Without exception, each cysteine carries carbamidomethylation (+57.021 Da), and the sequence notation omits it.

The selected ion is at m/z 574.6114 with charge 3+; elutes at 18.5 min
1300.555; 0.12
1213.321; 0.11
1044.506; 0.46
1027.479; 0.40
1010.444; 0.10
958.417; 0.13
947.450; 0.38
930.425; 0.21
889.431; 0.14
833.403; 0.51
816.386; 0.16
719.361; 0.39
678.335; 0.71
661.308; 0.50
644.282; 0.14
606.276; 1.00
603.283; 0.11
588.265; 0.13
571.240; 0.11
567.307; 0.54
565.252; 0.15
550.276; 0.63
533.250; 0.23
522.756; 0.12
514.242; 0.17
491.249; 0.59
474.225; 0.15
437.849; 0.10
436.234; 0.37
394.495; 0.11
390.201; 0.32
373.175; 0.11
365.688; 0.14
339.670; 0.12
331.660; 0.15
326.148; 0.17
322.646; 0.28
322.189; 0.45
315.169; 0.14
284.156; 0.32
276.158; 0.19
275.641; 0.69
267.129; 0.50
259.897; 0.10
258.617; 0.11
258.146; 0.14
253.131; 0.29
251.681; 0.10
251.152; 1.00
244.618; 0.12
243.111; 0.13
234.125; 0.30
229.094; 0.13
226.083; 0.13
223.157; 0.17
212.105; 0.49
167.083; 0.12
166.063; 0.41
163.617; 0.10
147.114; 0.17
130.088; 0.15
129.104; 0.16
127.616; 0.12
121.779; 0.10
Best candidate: IHANNQPNNLDTNEK, 0.99
Mods: none
Formula: C70H112N24O27
Theoretical neutral mass: 1720.8129 Da
Share of listed intensity explained: 71%
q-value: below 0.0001
Protein: Uncharacterized protein LOC113505691 isoform X1 (LOC113505691, A0A7E5WUS7)
Organism: Trichoplusia ni
Order not shown by the fragments: I1-H2
What each peak is: y5 at 606.276, b2 at 251.152, b6 at 678.335, b5 2+ at 275.641, b5 at 550.276, y4 at 491.249, y7 at 833.403, b6-NH3 at 661.308, b5-NH3 2+ at 267.129, int. PN at 212.105, y9 at 1044.506, b3 at 322.189, y9-NH3 at 1027.479, y6 at 719.361, y8 at 947.450, b4 at 436.234, y3 at 390.201, b5-NH3 at 533.250, y8-NH3 at 930.425, y2 at 276.158, int. PNN at 326.148, y9-NH3 2+ at 514.242, a2 at 223.157, y1 at 147.114, y1-H2O at 129.104, y8 2+ at 474.225, y1-NH3 at 130.088, y2-H2O at 258.146, b8 at 889.431, int. NN at 229.094, y5-H2O at 588.265, int. NQ at 243.111, b6 2+ at 339.670, y9 2+ at 522.756, y3-NH3 at 373.175

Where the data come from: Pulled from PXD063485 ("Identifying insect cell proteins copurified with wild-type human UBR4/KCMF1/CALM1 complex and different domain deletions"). The origin of the sample is Trichoplusia ni. Experimental condition: strain: High Five cells; material: purified recombinant human UBR4/KCMF1/CALM1 complex with copurified insect proteins; extract: HisTrap affinity and size-exclusion purification. The digestion used trypsin. Instrument and fragmentation method: Orbitrap Exploris 480, HCD.